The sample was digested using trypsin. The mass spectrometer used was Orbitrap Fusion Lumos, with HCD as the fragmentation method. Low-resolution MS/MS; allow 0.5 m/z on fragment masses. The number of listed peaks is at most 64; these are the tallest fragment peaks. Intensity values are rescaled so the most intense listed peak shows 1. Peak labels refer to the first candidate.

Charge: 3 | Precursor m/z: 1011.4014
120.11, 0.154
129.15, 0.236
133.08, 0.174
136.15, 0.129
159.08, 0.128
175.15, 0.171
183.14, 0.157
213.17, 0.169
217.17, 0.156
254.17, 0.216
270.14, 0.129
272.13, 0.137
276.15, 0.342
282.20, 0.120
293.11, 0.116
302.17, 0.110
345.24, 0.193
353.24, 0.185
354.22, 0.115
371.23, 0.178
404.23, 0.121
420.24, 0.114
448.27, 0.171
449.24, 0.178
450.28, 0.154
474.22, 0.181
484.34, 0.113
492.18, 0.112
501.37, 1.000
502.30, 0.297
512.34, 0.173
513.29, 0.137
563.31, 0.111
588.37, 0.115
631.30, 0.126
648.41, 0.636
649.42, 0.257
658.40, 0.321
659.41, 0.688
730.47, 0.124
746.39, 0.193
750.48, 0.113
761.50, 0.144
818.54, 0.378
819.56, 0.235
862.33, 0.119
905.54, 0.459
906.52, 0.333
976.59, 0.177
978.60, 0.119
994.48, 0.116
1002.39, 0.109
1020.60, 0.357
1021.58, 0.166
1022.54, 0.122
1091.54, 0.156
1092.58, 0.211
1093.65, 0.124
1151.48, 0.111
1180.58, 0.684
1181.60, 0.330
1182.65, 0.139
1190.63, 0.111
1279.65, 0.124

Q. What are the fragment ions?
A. 120.11 -> immonium F; 175.15 -> y1; 276.15 -> b2 or y2; 345.24 -> b3-H2O; 404.23 -> y4; 474.22 -> b4-H2O; 484.34 -> y5-NH3; 492.18 -> b4; 501.37 -> y5; 502.30 -> y5 13C; 648.41 -> y6; 649.42 -> y6 13C; 746.39 -> y14(2+); 761.50 -> y7; 818.54 -> y8; 819.56 -> y8 13C; 862.33 -> b7; 905.54 -> y9; 906.52 -> y9 13C; 1020.60 -> y10; 1021.58 -> y10 13C; 1180.58 -> y11; 1181.60 -> y11 13C; 1279.65 -> y12

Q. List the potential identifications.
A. DC[+57.0215]SEPLC[+57.0215]C[+57.0215]GASC[+57.0215]SGPDVC[+57.0215]DSGIFPGATR (confidence 99%)

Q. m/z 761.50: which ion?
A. The peak at m/z 761.50 is assigned to y7, which represents the last 7 residues (IFPGATR), charge 1+.

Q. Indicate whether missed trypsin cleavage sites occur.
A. Zero.

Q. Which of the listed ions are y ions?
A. y1, y4, y5, y6, y7, y8, y9, y10, y11, y12 and y14.